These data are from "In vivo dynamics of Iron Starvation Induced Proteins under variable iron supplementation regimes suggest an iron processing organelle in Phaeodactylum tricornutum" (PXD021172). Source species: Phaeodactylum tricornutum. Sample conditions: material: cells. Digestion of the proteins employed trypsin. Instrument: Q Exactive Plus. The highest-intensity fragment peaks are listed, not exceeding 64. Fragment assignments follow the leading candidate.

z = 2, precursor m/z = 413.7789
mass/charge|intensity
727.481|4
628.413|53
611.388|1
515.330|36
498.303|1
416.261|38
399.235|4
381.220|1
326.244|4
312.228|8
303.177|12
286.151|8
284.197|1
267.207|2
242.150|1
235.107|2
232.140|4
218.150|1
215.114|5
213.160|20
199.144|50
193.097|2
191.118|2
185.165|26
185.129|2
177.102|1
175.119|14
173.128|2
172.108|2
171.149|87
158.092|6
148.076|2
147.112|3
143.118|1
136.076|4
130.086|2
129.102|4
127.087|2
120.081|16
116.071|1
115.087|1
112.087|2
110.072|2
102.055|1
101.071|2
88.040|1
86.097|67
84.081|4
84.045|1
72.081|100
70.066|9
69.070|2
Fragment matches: y1 +R = 175.119 | y2 +G = 232.140 | y3 +A = 303.177 | y4 +L = 416.261 | y5 +V = 515.330 | y6 +I = 628.413 | y7 +V = 727.481 | b2 +VV = 199.144 | b3 +I = 312.228 | y1-NH3 = 158.092 | y2-NH3 = 215.114 | y3-NH3 = 286.151 | y4-NH3 = 399.235 | y5-NH3 = 498.303 | y6-NH3 = 611.388 | a2 = 171.149 | LA internal = 185.129 | VI-CO internal = 185.165 | VI internal = 213.160 | LAG internal = 242.150 | VLA internal = 284.197 | IVL internal = 326.244 | imm V = 72.081 | imm L/I = 86.097 | imm R-NH3 = 112.087
Top hit: VVIVLAGR
Chance of being right: 0.99
Alternatives: none in contention
Modifications: none
Formula: C38H71N11O9
Error: -0.5 ppm
Share of listed intensity explained: 88%
Bonds covered: 7 of 7
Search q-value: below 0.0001
Protein match: KOW domain-containing protein (PHATRDRAFT_17846, B7FQQ4)
Protein positions: 9-16
Organism: Phaeodactylum tricornutum
Neutral mass: 825.543 Da
Residues whose order the peaks leave open: none